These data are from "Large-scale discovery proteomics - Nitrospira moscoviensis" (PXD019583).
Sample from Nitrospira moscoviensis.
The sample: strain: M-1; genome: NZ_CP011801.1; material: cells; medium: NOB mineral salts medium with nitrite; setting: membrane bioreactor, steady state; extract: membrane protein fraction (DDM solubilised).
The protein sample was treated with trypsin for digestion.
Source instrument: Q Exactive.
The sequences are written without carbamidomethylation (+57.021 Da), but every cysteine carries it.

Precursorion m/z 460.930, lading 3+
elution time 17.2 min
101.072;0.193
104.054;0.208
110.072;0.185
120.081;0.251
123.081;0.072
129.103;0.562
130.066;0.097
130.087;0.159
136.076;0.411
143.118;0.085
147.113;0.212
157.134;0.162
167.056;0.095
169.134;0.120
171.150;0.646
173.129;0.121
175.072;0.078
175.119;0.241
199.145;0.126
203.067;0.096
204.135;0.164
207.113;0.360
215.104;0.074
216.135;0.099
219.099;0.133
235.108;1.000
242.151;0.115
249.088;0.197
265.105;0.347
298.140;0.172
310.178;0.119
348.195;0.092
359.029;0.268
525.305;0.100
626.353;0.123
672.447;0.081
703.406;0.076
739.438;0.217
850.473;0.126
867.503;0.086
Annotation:
147.113 → y1 +K
310.178 → y2 +Y
525.305 → y4 +SK
626.353 → y5 +T
739.438 → y6 +L
867.503 → y7 +Q
199.145 → b2 +VV
129.103 → y1-H2O
130.087 → y1-NH3
850.473 → y7-NH3
171.150 → a2
101.072 → imm. Q
136.076 → imm. Y
Peptide: VVDSLQLTSKYK
Match confidence: firm, 99%
Alternatives: none
PTMs: none | Calculated mass: 1379.7660 Da | Intensity explained: 38% | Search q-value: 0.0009 | Source protein: Peroxiredoxin (bcp3, A0A0K2GCR5) | Location: 153-164 | Organism: Nitrospira moscoviensis